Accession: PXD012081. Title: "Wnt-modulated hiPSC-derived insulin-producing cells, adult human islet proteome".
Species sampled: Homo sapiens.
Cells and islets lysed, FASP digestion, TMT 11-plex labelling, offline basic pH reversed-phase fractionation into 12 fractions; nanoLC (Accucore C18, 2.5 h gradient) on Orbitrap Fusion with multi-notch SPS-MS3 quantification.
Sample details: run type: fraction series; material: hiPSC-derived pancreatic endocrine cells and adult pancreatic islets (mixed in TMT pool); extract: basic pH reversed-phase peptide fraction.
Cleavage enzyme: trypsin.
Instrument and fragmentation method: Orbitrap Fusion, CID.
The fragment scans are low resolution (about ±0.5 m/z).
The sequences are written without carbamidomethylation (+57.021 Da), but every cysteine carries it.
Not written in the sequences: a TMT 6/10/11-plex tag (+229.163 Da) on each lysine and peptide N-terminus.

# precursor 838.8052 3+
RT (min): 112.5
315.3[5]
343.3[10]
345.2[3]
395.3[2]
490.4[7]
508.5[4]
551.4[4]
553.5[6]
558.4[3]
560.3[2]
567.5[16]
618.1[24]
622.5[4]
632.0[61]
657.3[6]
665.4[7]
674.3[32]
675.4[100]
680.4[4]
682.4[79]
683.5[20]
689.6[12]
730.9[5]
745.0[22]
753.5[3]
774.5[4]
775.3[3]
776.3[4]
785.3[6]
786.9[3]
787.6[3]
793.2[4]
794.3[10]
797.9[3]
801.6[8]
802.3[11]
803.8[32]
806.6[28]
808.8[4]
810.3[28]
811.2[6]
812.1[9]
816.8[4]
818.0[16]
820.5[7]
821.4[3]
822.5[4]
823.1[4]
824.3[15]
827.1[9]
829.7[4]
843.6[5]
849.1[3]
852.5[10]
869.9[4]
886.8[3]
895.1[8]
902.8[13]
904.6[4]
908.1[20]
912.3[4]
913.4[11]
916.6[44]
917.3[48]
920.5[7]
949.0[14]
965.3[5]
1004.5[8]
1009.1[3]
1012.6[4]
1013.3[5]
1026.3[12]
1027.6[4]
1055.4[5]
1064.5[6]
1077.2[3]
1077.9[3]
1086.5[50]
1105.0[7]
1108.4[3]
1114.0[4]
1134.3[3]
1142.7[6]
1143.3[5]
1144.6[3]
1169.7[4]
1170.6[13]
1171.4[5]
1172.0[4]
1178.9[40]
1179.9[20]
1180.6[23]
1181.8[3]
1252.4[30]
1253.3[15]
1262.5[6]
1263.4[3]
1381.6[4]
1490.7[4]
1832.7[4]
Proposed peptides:
- IFQASKEPENTEPPTVIR, probability 0.99
PTMs: only the fixed ones
Chemical formula: C107[13C]8H186N26[15N]2O34
Calculated mass: 2513.3895 Da
Error: +1.7 ppm
Explained intensity: 42%
Marked peaks: 343.3 [b1], 567.5 [b6++], 618.1 [b3], 632.0 [b7++], 680.4 [b8++], 682.4 [y6], 683.5 [y6 isotope], 745.0 [b9++], 776.3 [b5], 794.3 [y7-NH3], 802.3 [b10++], 852.5 [b11++], 869.9 [y13++], 912.3 [y8], 913.4 [y14++], 917.3 [b12++], 949.0 [y15++], 965.3 [b13++], 1026.3 [y9], 1064.5 [b15++], 1086.5 [y17++], 1114.0 [b16++], 1170.6 [b17++], 1252.4 [y11], 1253.3 [y11 isotope], 1262.5 [b7], 1263.4 [b7 isotope], 1381.6 [y12], 1832.7 [b12]